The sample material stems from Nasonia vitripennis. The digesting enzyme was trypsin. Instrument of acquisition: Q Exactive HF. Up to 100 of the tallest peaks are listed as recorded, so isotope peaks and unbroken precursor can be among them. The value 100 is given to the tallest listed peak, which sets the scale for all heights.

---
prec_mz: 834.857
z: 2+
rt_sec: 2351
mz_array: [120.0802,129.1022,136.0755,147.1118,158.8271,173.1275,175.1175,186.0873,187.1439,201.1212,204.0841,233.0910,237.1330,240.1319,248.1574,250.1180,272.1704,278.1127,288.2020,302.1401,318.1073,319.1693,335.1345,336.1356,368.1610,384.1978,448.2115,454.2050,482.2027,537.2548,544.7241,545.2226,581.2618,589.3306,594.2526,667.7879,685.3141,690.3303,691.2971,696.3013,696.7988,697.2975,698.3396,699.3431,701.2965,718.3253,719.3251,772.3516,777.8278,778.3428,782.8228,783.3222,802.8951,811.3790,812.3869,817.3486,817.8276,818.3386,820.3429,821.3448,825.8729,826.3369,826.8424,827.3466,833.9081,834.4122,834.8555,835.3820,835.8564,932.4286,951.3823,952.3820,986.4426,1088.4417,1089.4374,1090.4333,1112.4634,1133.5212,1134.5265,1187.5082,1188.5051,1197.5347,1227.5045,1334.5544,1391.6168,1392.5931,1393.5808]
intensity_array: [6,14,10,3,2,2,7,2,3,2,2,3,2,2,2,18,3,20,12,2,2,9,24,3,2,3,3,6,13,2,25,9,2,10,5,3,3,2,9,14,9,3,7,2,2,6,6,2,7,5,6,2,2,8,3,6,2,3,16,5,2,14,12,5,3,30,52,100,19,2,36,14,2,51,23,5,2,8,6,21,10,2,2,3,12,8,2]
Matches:
1. NYGFVHMENEESGR: secure, 99%
Modifications: none
Backbone bonds with an ion: 11 of 13
Marked peaks: 175.1175 is y1 | 319.1693 is y3 | 448.2115 is y4 | 691.2971 is y6 | 820.3429 is y7 | 951.3823 is y8 | 1088.4417 is y9 | 544.7241 is y9^2 | 1187.5082 is y10 | 594.2526 is y10^2 | 1334.5544 is y11 | 667.7879 is y11^2 | 1391.6168 is y12 | 696.3013 is y12^2 | 777.8278 is y13^2 | 278.1127 is b2 | 335.1345 is b3 | 482.2027 is b4 | 581.2618 is b5 | 718.3253 is b6 | 302.1401 is y3-17 | 318.1073 is b3-17 | 701.2965 is b6-17 | 250.1180 is a2 | 454.2050 is a4 | 690.3303 is a6 | 826.3369 is p-17^2 | 834.8555 is p^2 | 237.1330 is int. VH | 368.1610 is int. YGF | 120.0802 is imm F | 136.0755 is imm Y | 336.1356 is b3+i | 545.2226 is y9^2+i | 696.7988 is y12^2+i | 697.2975 is y12^2+2i | 719.3251 is b6+i | 821.3448 is y7+i | 826.8424 is p-17^2+i | 827.3466 is p-17^2+2i | 952.3820 is y8+i | 1089.4374 is y9+i | 1090.4333 is y9+2i | 1188.5051 is y10+i